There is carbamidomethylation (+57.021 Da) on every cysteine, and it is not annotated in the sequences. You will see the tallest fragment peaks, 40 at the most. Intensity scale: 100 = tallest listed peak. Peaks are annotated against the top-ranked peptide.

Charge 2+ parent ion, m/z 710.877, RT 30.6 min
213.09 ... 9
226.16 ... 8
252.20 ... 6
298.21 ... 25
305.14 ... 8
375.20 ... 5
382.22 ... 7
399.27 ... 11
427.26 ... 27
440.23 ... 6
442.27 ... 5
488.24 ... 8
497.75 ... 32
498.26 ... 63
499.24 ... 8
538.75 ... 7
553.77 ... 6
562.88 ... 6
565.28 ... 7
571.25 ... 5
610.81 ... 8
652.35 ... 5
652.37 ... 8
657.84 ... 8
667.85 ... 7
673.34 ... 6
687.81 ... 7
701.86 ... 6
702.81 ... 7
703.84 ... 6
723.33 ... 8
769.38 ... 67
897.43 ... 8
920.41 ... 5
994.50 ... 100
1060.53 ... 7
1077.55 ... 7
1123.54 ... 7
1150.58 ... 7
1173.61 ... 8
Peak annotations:
442.27  y4
769.38  y7
897.43  y8
994.50  y9
497.75  y9(2+)
1123.54  y10
298.21  b3
427.26  b4
652.37  b6
440.23  y8-H2O(2+)
701.86  precursor-H2O(2+)
213.09  internal PD
Call: ALLEPQPDDAVPR
Reliability: good
Elemental formula: C62H101N17O21
Monoisotopic mass: 1419.7358 Da
Backbone bonds with an ion: 5 of 12
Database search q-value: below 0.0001
Protein match: YcjX family protein (BruAb1_1039, Q57D96)
Position in protein: 73-85
Measured neutral mass: 1419.739 Da
Residues whose order the peaks leave open: A1-L3, P7-D9, A10-R13

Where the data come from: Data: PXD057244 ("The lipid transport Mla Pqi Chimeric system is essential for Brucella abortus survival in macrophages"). Organism of origin: Brucella abortus. Recorded for this sample: material: cell lysate; extract: Strep-tag affinity pull-down of MpcA (MagStrep XT beads). Enzyme used for proteolysis: trypsin. Tandem mass spectra were obtained on timsTOF Pro.